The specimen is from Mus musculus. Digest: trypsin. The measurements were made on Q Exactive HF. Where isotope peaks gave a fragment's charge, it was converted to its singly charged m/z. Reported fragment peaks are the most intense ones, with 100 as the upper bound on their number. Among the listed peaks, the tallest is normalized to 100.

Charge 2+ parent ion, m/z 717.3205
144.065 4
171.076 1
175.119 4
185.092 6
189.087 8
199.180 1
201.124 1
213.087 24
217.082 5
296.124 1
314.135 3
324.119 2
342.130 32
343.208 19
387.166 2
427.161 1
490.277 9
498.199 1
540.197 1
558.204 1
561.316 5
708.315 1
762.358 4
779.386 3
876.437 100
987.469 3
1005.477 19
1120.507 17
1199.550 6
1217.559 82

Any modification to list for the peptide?
Yes, it is modified: dioxidation on W7.

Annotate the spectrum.
175.119 is y_1; 185.092 is int. PD-CO; 189.087 is a_2; 213.087 is int. PD; 217.082 is b_2; 296.124 is b_3-H2O; 314.135 is b_3; 324.119 is int. PDE-H2O; 342.130 is int. PDE; 343.208 is y_3; 387.166 is int. PW[Dioxidation]A; 490.277 is y_4; 540.197 is b_5-H2O; 558.204 is b_5; 561.316 is y_5; 708.315 is parent-H2O^2; 762.358 is y_6-NH3; 779.386 is y_6; 876.437 is y_7; 987.469 is y_8-H2O; 1005.477 is y_8; 1120.507 is y_9; 1199.550 is y_10-H2O; 1217.559 is y_10

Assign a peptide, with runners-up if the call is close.
DTPDEPW[Dioxidation]AFPAR, probability 90%

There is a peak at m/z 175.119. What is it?
m/z 175.119 = y_1; the last residue (R), charge 1+.

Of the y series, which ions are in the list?
y1, y3, y4, y5, y6, y7, y8, y9 and y10.